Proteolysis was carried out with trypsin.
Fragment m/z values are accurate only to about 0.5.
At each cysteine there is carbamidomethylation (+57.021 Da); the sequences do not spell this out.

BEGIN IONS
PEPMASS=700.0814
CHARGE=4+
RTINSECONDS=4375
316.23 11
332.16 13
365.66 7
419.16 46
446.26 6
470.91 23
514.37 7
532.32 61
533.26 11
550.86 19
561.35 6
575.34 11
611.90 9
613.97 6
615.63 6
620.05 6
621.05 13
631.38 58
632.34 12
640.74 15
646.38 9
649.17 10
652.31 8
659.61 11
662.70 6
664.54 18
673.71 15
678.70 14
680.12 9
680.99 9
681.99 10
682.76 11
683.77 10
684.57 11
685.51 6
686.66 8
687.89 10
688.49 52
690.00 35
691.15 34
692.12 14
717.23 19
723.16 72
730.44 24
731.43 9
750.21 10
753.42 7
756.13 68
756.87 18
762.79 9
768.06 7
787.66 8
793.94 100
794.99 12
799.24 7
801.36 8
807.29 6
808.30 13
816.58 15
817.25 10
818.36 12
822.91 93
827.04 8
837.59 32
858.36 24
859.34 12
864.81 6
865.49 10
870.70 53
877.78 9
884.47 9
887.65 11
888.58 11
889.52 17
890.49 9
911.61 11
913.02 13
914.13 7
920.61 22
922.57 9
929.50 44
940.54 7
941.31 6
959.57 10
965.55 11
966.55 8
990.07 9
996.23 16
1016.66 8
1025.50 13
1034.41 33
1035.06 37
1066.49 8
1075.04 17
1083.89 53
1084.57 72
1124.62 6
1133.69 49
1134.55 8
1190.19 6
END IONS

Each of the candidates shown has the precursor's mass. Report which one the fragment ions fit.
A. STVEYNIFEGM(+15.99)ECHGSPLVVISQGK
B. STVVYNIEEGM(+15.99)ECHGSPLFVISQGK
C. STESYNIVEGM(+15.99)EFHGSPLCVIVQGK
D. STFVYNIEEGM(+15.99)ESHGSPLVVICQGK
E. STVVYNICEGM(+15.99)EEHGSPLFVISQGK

Option A, STVEYNIFEGM(+15.99)ECHGSPLVVISQGK. The b and y ion matches total 27 for A, 15 for B, 9 for C, 10 for D and 16 for E.

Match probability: 99%
Ion assignments:
1084.57,y11
756.13,y14²⁺
532.32,y5
631.38,y6
1083.89,b19²⁺
870.70,y23³⁺
1133.69,b20²⁺
419.16,y4
929.50,b16²⁺
1034.41,b18²⁺
837.59,y22³⁺
730.44,y7
470.91,y9²⁺
996.23,y18²⁺
332.16,y3
632.34,y6 13C
316.23,y6²⁺
533.26,y5 13C
922.57,y17²⁺ or y9-H2O
731.43,y7 13C
1066.49,b9-NH3
940.54,y9
365.66,y7²⁺
1190.19,b21²⁺
1124.62,b20-H2O²⁺
807.29,b7